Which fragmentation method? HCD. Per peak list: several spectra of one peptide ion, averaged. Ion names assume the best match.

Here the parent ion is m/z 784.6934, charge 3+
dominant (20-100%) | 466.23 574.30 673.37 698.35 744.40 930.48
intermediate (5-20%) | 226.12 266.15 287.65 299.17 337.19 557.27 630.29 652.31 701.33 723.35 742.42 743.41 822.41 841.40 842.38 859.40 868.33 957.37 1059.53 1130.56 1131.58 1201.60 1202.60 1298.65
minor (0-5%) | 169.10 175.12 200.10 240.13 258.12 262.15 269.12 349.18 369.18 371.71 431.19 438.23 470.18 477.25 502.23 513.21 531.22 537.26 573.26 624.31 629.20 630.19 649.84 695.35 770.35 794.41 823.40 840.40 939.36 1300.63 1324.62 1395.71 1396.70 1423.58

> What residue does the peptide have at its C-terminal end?
Arginine (R)

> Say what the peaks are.
ion	m/z
y1	175.12
y2	262.15
y3	349.18
y4	477.25
y5	574.30
y5(2+)	287.65
y6	673.37
y6(2+)	337.19
y7	744.40
y8	930.48
y9	1059.53
y10	1130.56
y11	1201.60
y12	1298.65
y12(2+)	649.84
y13	1395.71
y13(2+)	698.35
b2	200.10
b5	629.20
b9	957.37
y5-NH3	557.27
b3-H3PO4	269.12
b5-H3PO4	531.22
b6-H3PO4	630.29
b7-H3PO4	701.33
b8-H2O	868.33
b9-H3PO4	859.40
b9-H2O	939.36
b14-H3PO4	1324.62
int AP	169.10
int PQ	226.12
int PAA	240.13
int WA	258.12
int APP	266.15
int PAAE	369.18
int PPAAE	466.23
int PPAAEW	652.31
b5 isotope	630.19
y11 isotope	1202.60
y13 isotope	1396.70

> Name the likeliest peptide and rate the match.
1. AQS[Phospho]FDVASAPPAAEWAVPQSSR | secure